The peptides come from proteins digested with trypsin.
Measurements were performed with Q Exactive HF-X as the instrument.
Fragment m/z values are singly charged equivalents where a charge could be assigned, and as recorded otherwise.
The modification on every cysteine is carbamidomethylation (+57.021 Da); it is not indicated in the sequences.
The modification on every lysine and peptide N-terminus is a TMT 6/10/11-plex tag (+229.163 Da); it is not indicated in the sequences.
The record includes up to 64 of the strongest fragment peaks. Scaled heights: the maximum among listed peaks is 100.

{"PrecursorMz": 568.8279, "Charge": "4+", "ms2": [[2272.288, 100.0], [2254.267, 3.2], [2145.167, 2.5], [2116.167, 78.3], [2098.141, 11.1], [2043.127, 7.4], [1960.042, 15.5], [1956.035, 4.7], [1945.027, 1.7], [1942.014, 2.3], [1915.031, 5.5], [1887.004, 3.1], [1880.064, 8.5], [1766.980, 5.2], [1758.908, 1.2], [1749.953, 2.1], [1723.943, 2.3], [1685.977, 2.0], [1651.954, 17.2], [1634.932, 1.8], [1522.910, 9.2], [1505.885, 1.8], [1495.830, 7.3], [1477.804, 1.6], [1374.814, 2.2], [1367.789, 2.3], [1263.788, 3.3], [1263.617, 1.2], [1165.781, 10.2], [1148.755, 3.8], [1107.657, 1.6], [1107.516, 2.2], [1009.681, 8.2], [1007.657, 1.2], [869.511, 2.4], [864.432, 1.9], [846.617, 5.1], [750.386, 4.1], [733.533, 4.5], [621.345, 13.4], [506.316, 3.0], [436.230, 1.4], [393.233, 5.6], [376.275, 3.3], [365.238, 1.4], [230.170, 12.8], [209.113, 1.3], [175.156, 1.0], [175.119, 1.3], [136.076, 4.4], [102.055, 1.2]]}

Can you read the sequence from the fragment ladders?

Precursor m/z = 568.8279, charge = 4+, neutral mass = 2271.282 Da.

The y ions, taken from the C-terminus, build up from water plus a proton (19.018):
y1 376.275: +357.257 = K(+229.16)
y2 733.533: +357.258 = K(+229.16)
y3 846.617: +113.084 = L/I
y4 1009.681: +163.064 = Y
y5 1165.781: +156.100 = R
y(n) 1522.910: +357.129 = an open gap
y(n) 1651.954: +129.044 = E
y(n) 1766.980: +115.026 = D
y(n) 1880.064: +113.084 = L/I
Difference between MH+ and the last y ion: 392.23 = Y with the terminal +229.16

b ions, from the N-terminus, starting at a proton (1.007):
b1 393.233: +392.226 = Y with the terminal +229.16
b2 506.316: +113.083 = L/I
b3 621.345: +115.029 = D
b4 750.386: +129.041 = E
b5 864.432: +114.046 = N
b7 1107.516: +243.084 = a gap that may be D + Q, or E + N, or G + W (this step gives no order)
b8 1263.617: +156.101 = R

Result: YLDEN[gap 243.084]RYLKK, incomplete where a mass is shown. Leu and Ile weigh the same, so both are written L.

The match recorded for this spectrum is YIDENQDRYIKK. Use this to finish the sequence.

243.084 Da is QD, whose residues add up to 243.086.
The peptide's calculated mass is 2271.283 Da.

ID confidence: firm, 99%
Peak assignments: E immonium = 102.055, Y immonium = 136.076, cleaved tag = 230.170, a1 = 365.238, y1 = 376.275, b1 = 393.233, b2 = 506.316, b3 = 621.345, y2 = 733.533, b4 = 750.386, y3 = 846.617, b5 = 864.432, y4 = 1009.681, b7 = 1107.516, y5-NH3 = 1148.755, y5 = 1165.781, b8 = 1263.617, y6-NH3 = 1263.788, y8-NH3 = 1505.885, y8 = 1522.910, y9-NH3 = 1634.932, y9 = 1651.954, y10-NH3 = 1749.953, y10 = 1766.980, y11 = 1880.064, prec = 2272.288